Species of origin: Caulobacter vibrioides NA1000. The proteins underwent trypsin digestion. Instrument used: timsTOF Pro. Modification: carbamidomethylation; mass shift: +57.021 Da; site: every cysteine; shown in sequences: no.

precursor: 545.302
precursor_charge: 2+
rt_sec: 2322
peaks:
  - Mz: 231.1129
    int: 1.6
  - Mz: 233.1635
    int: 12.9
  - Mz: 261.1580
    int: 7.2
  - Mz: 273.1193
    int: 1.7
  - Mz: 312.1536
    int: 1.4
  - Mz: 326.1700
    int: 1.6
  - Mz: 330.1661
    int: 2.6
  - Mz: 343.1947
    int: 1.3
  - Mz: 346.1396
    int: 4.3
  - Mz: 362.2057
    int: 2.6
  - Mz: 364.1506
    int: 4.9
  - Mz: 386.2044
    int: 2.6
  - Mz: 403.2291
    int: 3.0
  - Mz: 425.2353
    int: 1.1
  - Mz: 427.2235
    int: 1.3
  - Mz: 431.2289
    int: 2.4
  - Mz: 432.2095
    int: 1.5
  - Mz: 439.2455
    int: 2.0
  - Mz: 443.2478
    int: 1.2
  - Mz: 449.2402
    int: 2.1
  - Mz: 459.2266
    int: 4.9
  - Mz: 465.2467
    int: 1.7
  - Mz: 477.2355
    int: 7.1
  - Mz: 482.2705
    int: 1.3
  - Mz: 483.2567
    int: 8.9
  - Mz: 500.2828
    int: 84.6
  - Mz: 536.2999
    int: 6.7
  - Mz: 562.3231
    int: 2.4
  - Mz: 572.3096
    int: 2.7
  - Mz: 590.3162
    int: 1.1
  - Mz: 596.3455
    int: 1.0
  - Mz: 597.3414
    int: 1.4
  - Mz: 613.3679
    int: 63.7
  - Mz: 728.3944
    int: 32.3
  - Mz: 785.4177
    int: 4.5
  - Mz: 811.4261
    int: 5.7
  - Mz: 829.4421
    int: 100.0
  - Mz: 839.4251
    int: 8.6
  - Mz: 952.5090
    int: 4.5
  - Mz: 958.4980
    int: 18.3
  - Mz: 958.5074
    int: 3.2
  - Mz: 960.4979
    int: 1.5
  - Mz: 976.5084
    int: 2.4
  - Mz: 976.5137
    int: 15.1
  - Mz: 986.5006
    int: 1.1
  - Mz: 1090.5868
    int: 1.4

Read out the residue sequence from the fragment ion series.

The precursor ion at m/z 545.302 carries charge 2+, so its neutral mass is 1088.589 Da.

The y series goes from the C-terminus, and its starting value is water plus a proton (19.018):
y? 403.2291: +384.2113 = residues not identified by this step
y? 500.2828: +97.0537 = P
y? 613.3679: +113.0851 = L/I
y? 728.3944: +115.0265 = D
y? 829.4421: +101.0477 = T
y? 976.5084: +147.0663 = F
What remains between the final y ion and the whole peptide (MH+)? 113.09 = L/I

The b ions, taken from the N-terminus, build up from a proton (1.007):
b2 261.1580: +260.1507 = maybe F + L/I; order not shown
b3 362.2057: +101.0477 = T
b4 477.2355: +115.0298 = D
b5 590.3162: +113.0807 = L/I

Together the steps give LFTDLP(384.2113 Da), with each open stretch written as its mass. Each L may be isoleucine.

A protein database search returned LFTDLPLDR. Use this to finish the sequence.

384.2113 Da is LDR, whose residues add up to 384.212.
Its calculated mass is 1088.587 Da, and the precursor gives 1088.589.

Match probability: 0.99
Matched peaks: {"403.2291": "y3", "500.2828": "y4", "613.3679": "y5", "728.3944": "y6", "829.4421": "y7", "976.5084": "y8", "261.1580": "b2", "362.2057": "b3", "477.2355": "b4", "590.3162": "b5", "273.1193": "y2-NH3", "386.2044": "y3-NH3", "482.2705": "y4-H2O", "483.2567": "y4-NH3", "596.3455": "y5-NH3", "811.4261": "y7-H2O", "958.4980": "y8-H2O", "459.2266": "b4-H2O", "572.3096": "b5-H2O", "233.1635": "a2", "449.2402": "a4", "562.3231": "a5", "536.2999": "prec-H2O^2+", "312.1536": "int TDL-H2O", "326.1700": "int DLP", "330.1661": "int TDL", "346.1396": "int FTD-H2O", "364.1506": "int FTD"}